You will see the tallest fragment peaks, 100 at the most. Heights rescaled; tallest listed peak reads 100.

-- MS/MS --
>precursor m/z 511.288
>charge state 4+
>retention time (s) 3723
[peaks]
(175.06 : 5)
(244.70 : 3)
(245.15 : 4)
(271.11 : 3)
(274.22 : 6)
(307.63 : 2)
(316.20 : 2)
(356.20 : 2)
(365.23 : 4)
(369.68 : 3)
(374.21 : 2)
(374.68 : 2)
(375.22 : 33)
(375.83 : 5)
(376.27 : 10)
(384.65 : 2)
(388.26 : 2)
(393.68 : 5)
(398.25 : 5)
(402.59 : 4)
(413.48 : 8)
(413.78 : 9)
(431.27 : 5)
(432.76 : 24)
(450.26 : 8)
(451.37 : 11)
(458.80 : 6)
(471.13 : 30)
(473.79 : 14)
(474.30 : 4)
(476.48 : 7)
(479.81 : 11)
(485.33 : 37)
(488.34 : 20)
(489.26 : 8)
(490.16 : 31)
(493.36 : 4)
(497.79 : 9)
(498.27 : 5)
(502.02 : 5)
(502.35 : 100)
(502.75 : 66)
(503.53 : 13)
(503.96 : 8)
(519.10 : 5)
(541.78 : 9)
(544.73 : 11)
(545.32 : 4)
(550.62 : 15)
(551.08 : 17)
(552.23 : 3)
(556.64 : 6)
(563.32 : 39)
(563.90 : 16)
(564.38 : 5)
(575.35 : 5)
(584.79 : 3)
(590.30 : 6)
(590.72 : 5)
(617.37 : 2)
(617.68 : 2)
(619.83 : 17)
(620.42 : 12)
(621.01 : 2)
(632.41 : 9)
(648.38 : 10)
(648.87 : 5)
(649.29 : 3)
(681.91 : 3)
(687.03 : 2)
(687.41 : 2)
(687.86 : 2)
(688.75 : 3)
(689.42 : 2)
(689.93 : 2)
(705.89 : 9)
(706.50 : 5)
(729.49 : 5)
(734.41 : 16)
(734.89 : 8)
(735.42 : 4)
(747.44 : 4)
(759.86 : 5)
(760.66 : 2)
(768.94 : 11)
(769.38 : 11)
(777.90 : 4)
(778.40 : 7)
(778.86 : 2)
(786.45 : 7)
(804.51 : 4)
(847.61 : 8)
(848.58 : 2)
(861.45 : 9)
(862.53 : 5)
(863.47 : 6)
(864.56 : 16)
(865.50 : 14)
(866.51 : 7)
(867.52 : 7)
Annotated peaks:
* 175.06 = y1+
* 274.22 = y2+
* 375.22 = y3+
* 413.78 = b4++ or b8+++
* 432.76 = b9+++
* 471.13 = b10+++ or y4-NH3+
* 488.34 = y4+
* 489.26 = y4+ 13C
* 490.16 = b11+++
* 563.32 = b7++
* 575.35 = y5+
* 619.83 = b8++
* 632.41 = y6+
* 648.38 = b9++
* 705.89 = b10++
* 734.41 = b11++
* 747.44 = y7+
* 768.94 = b12-H2O++
* 804.51 = y8+
Proposed sequence: [TMTpro]-HRLDAVELGDGSLTVR - confident
Modified residues: a TMTpro tag on the N-terminus
Formula: C81[13C]7H149N25[15N]2O28
Calculated mass: 2041.1241 Da
Share of listed intensity explained: 31%
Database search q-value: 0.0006
Species: Streptomyces formicae
Order taken from the database: H1-E7

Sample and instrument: Taxonomy: Streptomyces formicae. The sample: material: whole-cell biomass; medium: SFM agar; time: 5 days growth. Enzyme: trypsin. Spectra were acquired by CID fragmentation; the instrument was Orbitrap Eclipse. Expect fragment mass errors of up to 0.5 m/z.